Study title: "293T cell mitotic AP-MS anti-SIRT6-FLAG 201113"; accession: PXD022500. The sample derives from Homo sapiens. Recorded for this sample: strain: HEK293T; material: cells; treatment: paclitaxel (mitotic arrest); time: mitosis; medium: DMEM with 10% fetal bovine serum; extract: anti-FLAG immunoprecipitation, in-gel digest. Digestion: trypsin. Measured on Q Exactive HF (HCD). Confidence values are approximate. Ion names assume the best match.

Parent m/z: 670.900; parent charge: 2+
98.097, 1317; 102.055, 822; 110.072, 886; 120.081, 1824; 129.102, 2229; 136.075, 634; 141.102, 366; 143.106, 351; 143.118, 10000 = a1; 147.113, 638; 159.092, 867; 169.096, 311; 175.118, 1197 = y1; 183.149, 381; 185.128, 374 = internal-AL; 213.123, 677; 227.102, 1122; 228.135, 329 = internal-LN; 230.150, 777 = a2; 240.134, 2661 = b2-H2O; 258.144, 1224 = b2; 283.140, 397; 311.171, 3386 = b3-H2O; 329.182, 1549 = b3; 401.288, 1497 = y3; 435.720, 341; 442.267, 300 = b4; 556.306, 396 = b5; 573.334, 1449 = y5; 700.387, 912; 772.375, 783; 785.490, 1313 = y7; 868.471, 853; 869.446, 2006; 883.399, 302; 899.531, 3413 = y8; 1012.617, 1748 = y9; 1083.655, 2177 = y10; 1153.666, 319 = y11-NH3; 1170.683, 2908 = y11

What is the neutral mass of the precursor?
1339.785 Da, where the mass equals 2 times (m/z − 1.00728).

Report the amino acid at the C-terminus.
That is arginine (R).

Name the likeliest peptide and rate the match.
{"[Carbamidomethyl]-ISALNIVGDLLR": 0.85, "anything else": 0.15}